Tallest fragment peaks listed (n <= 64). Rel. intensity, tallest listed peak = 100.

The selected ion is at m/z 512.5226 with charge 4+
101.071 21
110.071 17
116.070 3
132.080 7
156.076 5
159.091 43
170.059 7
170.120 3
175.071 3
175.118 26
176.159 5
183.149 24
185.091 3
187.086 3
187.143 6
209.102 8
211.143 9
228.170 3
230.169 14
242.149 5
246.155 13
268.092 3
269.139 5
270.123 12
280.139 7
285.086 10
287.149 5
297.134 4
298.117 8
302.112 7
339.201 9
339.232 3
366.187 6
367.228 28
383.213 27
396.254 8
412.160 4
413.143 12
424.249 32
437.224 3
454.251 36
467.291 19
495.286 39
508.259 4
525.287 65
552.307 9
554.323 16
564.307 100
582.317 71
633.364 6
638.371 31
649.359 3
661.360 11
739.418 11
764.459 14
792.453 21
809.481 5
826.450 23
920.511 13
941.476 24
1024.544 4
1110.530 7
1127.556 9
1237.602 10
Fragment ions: 175.118 = y1 +R, 246.155 = y2 +A, 383.213 = y3 +H, 454.251 = y4 +A, 525.287 = y5 +A, 638.371 = y6 +L, 739.418 = y7 +T, 826.450 = y8 +S, 941.476 = y9 +D, 1127.556 = y10 +W, 367.228 = b1 +(+229.16)-H, 424.249 = b2 +G, 495.286 = b3 +A, 582.317 = b4 +S, 792.453 = b6 +PL, 920.511 = b7 +Q, 366.187 = y3-NH3, 437.224 = y4-NH3, 1110.530 = y10-NH3, 1237.602 = y11-H2O, 564.307 = b4-H2O, 661.360 = b5-H2O, 339.232 = a1, 396.254 = a2, 467.291 = a3, 554.323 = a4, 764.459 = a6, 508.259 = parent-NH3++++, 183.149 = int. PL-CO, 185.091 = int. SP, 209.102 = int. AH, 211.143 = int. PL, 242.149 = int. LQ, 280.139 = int. AAH, 302.112 = int. WD, 339.201 = int. PLQ, 101.071 = imm Q, 110.071 = imm H, 159.091 = imm W, 230.169 = whole tag
Proposed sequence: (+229.16)-HGASPLQWDSTLAAHAR
Probability: 0.99
PTMs: a TMT 6/10/11-plex tag on the N-terminus | Molecular formula: C87[13C]4H140N27[15N]O26 | Precursor error: +0.7 ppm | Explained intensity: 86% | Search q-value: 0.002 | Organism: Nematostella vectensis | Neutral mass: 2046.061 Da

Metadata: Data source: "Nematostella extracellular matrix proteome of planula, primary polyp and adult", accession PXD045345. Species sampled: Nematostella vectensis. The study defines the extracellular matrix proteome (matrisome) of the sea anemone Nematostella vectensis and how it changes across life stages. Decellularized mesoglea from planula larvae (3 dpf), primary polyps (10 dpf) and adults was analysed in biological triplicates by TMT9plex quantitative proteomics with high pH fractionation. Conditions of this sample: material: decellularized mesoglea (extracellular matrix). Proteins were cut into peptides with trypsin. Instrument = Q Exactive.